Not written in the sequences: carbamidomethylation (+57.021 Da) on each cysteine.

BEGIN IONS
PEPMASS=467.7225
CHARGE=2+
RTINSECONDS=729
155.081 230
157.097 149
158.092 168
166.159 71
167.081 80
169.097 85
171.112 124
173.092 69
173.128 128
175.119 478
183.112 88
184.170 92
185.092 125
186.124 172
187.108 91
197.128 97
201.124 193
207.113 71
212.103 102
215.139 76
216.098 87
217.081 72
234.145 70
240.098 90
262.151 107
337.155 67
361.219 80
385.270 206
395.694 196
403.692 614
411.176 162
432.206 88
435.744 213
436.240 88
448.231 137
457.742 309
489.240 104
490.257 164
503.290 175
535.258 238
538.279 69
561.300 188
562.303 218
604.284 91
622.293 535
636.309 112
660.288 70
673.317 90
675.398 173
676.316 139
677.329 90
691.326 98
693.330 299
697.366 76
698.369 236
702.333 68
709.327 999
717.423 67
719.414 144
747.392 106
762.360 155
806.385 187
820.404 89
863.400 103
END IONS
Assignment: AGPSSSWSR
Confidence: 99%
Molecular formula: C39H59N13O14 | Monoisotopic mass: 933.4304 Da | Error: +0.0 ppm | Share of listed intensity explained: 36% | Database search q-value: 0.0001 | Order not shown by the fragments: none
Fragment ions:
709.327	y6
403.692	y7 2+
622.293	y5
175.119	y1
535.258	y4
806.385	y7
158.092	y1-NH3
448.231	y3
262.151	y2
863.400	y8
604.284	y5-H2O
432.206	y8 2+

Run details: The biological source of the sample is Nicotiana benthamiana. Conditions of this sample: material: leaf; treatment: biotin labelling; extract: streptavidin enrichment of biotinylated proteins. Proteins were subjected to digestion with trypsin. The measurements used Q Exactive as the mass spectrometer and HCD for fragmentation.